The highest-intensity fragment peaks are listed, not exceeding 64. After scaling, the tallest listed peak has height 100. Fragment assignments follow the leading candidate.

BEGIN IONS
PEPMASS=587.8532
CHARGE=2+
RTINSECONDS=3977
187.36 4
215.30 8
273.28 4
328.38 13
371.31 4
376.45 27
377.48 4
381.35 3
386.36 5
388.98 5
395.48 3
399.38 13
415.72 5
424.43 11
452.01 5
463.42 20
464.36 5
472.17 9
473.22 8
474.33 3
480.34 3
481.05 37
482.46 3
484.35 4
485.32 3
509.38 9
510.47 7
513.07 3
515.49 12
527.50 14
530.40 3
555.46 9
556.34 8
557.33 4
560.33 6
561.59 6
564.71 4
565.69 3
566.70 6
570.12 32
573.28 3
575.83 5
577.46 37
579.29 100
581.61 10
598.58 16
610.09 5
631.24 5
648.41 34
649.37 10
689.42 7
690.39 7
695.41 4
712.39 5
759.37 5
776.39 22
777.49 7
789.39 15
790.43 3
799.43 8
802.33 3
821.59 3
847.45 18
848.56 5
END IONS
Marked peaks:
mz,ion
376.45,y1 +K(tmt)
463.42,y2 +S
577.46,y3 +N
648.41,y4 +A
776.39,y5 +Q
847.45,y6 +A
424.43,y6++
481.05,y7++ +L
215.30,b2 +TL
328.38,b3 +L
399.38,b4 +A
527.50,b5 +Q
598.58,b6 +A
712.39,b7 +N
799.43,b8 +S
381.35,b4-H2O
509.38,b5-H2O
695.41,b7-NH3
187.36,a2
579.29,precursor-H2O++
377.48,y1 isotope
464.36,y2 isotope
649.37,y4 isotope
777.49,y5 isotope
848.56,y6 isotope
Top hit: TLLAQANSK(tmt)
How sure: 0.99
Lower-ranked matches: nothing close
Calculated monoisotopic mass: 1173.6920 Da | Matched intensity: 64% | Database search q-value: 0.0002 | Protein match: Laminin subunit beta-1 (Lamb1, P02469) | Position in protein: 1728-1736 | Organism: Mus musculus

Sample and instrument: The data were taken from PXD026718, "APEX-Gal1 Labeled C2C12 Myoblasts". The specimen is from Mus musculus. Sample conditions: strain: C2C12; material: myoblast cells; treatment: APEX-galectin-1 proximity labeling; extract: streptavidin enrichment of biotinylated proteins. Proteins were digested with trypsin. Tandem mass spectra were obtained on Orbitrap Fusion by means of CID fragmentation. The fragment scans are low resolution (about ±0.5 m/z).